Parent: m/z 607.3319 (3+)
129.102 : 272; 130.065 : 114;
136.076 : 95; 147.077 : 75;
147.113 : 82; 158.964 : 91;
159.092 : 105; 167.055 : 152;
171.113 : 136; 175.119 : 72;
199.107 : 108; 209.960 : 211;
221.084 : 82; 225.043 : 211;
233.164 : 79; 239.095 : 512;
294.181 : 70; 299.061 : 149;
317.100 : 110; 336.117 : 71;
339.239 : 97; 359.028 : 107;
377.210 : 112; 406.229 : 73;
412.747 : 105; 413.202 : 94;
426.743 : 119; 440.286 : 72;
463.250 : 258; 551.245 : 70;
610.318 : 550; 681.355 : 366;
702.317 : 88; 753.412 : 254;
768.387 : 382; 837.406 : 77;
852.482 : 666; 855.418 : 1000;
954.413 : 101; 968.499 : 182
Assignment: TPLKPTDVLSSAFGGTTK
Match probability: 0.99
Next best: -
Matched intensity: 66%
Bond coverage: 11 of 17
Taxon: Nitrososphaera viennensis
Measured neutral mass: 1818.974 Da
Termini: one end was not made by the enzyme
Fragment assignments: {"y1-H2O": 129.10, "y1": 147.11, "a2": 171.11, "b2": 199.11, "b3-H2O": 294.18, "int(PLK)": 339.24, "b7++": 377.21, "y4": 406.23, "int(PTDV)": 413.20, "b8++": 426.74, "b4": 440.29, "y5": 463.25, "y6": 610.32, "y7": 681.36, "b7": 753.41, "y8": 768.39, "y9-H2O": 837.41, "b8": 852.48, "y9": 855.42, "y10": 968.50}

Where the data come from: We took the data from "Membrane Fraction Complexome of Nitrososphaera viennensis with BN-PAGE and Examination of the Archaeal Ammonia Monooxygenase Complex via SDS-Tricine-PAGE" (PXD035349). This sample is of Nitrososphaera viennensis EN76 origin. Membrane fractions were isolated by ultracentrifugation, solubilised with DDM and separated by 3-12% BN-PAGE or 15% SDS-Tricine-PAGE. Gel bands were reduced, alkylated and digested with trypsin, chymotrypsin or GluC, then desalted on C18 StageTips. Analysis by nanoLC-MS/MS on a Q Exactive HF-X with HCD. Sample details: strain: EN76; material: membrane fraction; medium: freshwater medium with ammonium chloride and pyruvate; setting: continuous bioreactor culture; extract: n-dodecyl-beta-D-maltoside solubilised membrane proteins, gel bands. Digestion protease: trypsin. Charge deconvolution was applied to those fragments whose charge was readable.